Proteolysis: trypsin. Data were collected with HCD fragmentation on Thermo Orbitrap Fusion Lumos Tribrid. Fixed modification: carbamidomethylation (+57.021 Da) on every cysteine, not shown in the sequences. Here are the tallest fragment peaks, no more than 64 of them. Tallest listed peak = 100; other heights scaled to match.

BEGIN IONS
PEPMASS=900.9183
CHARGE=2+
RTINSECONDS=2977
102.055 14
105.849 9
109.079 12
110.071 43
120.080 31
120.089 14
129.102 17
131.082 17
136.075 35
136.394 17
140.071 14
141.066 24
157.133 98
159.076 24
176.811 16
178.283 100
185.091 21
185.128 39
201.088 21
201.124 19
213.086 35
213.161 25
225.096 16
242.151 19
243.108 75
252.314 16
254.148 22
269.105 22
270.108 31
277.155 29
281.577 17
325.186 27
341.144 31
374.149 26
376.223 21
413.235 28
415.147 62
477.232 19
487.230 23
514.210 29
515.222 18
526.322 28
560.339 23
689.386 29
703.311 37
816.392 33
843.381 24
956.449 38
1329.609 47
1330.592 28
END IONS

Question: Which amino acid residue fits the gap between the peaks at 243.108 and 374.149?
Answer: The gap equals 131.041 and corresponds to methionine (M), which has a residue mass of 131.040.

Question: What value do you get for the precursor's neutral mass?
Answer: 1799.822 Da, where the mass equals 2 times (m/z − 1.00728).

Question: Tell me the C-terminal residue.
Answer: S, serine.

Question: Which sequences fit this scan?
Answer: AIGTEPDSDVLSEIMHS (0.99)

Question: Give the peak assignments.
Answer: 243.11 (y2) | 374.15 (y3) | 487.23 (y4) | 703.31 (y6) | 816.39 (y7) | 1329.61 (y12) | 185.13 (b2) | 242.15 (b3) | 225.10 (y2-H2O) | 325.19 (b4-H2O) | 157.13 (a2) | 415.15 (int PDSD) | 102.06 (immonium E) | 110.07 (immonium H)

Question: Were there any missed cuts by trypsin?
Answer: Zero missed sites.

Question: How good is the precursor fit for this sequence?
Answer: Calculation gives m/z 900.9196, hence an error of -1.5 ppm.

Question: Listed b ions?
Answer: b2 and b3.

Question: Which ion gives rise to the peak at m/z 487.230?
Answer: Assignment for m/z 487.230: y4, i.e. the last 4 residues (IMHS), charge 1+.